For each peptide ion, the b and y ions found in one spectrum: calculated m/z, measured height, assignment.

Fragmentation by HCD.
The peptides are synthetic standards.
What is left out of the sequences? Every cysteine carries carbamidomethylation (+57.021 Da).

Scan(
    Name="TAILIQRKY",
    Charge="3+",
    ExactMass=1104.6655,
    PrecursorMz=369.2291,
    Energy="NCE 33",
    ions=[(173.092, 21.0, "b2"), (182.081, 4.0, "y1"), (286.176, 3.0, "b3"), (297.672, 1.0, "y4^2"), (310.176, 6.0, "y2"), (354.214, 21.0, "y5^2"), (399.260, 1.0, "b4"), (410.756, 26.0, "y6^2"), (466.277, 12.0, "y3"), (467.298, 7.0, "y7^2"), (502.816, 2.0, "y8^2"), (594.336, 78.0, "y4"), (707.420, 100.0, "y5"), (820.504, 64.0, "y6")]
)

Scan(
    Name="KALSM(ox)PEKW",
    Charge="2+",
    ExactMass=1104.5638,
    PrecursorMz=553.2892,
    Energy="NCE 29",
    ions=[(200.139, 27.3, "b2"), (205.097, 81.8, "y1"), (313.223, 33.3, "b3"), (333.192, 66.6, "y2"), (387.197, 3.0, "b7^2"), (400.255, 12.1, "b4"), (451.244, 15.1, "b8^2"), (462.235, 6.1, "y3"), (547.291, 72.7, "b5"), (559.287, 84.8, "y4"), (644.344, 3.0, "b6"), (706.323, 12.1, "y5"), (773.386, 100.0, "b7"), (793.355, 39.4, "y6"), (901.481, 48.5, "b8"), (906.439, 54.5, "y7"), (977.476, 60.6, "y8")]
)

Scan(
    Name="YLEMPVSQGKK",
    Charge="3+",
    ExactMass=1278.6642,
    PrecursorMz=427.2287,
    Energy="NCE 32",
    ions=[(147.113, 12.0, "y1"), (274.164, 3.0, "y5^2"), (275.208, 5.0, "y2"), (277.155, 30.0, "b2"), (323.698, 2.0, "y6^2"), (332.229, 20.0, "y3"), (372.224, 77.0, "y7^2"), (406.197, 47.0, "b3"), (437.744, 11.0, "y8^2"), (460.288, 10.0, "y4"), (502.266, 1.0, "y9^2"), (537.238, 11.0, "b4"), (547.320, 99.0, "y5"), (558.808, 7.0, "y10^2"), (634.291, 5.0, "b5"), (646.388, 26.0, "y6"), (743.441, 100.0, "y7"), (874.482, 12.0, "y8"), (1003.524, 3.0, "y9")]
)